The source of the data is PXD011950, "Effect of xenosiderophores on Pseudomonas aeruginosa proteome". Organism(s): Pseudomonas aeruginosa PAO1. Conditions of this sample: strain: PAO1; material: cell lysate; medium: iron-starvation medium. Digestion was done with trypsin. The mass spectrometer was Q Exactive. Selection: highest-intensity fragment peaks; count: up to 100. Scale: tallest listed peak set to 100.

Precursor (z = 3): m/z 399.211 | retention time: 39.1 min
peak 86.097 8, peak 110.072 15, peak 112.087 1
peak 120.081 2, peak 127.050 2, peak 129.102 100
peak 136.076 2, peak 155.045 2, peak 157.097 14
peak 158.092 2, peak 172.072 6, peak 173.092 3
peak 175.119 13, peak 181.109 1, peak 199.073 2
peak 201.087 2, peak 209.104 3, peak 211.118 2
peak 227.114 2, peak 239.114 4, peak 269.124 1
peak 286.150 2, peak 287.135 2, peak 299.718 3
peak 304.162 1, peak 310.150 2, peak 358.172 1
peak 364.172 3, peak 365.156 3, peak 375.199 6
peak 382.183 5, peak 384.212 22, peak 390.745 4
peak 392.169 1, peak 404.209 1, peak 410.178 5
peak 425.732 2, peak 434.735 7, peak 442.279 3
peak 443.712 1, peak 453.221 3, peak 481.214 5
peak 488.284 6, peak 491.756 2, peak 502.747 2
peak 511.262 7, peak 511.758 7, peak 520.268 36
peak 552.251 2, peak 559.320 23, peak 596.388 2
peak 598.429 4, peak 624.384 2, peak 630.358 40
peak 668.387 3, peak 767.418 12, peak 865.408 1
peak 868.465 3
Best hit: GVGNTHAALAER (99%)
Modified residues: none | Chemical formula: C49H82N18O17 | Monoisotopic mass: 1194.6105 Da | Bonds covered: 10 of 11 | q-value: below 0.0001 | Order not fixed by the main ion series: G1-V2
Peak identities: 175.12: y1, 304.16: y2, 375.20: y3, 488.28: y4, 559.32: y5, 630.36: y6, 767.42: y7, 384.21: y7²⁺, 868.47: y8, 434.74: y8²⁺, 491.76: y9²⁺, 520.27: y10²⁺, 157.10: b2, 511.26: b11²⁺, 158.09: y1-NH3, 286.15: y2-H2O, 287.14: y2-NH3, 358.17: y3-NH3, 425.73: y8-H2O²⁺, 511.76: y10-NH3²⁺, 310.15: b4-H2O, 502.75: b11-NH3²⁺, 129.10: a2, 172.07: int. GN, 173.09: int. AE-CO, 181.11: int. HA-CO, 201.09: int. AE, 209.10: int. HA, 211.12: int. TH-CO, 239.11: int. TH, 410.18: int. GNTH, 86.10: immonium L/I, 110.07: immonium H, 112.09: immonium R-NH3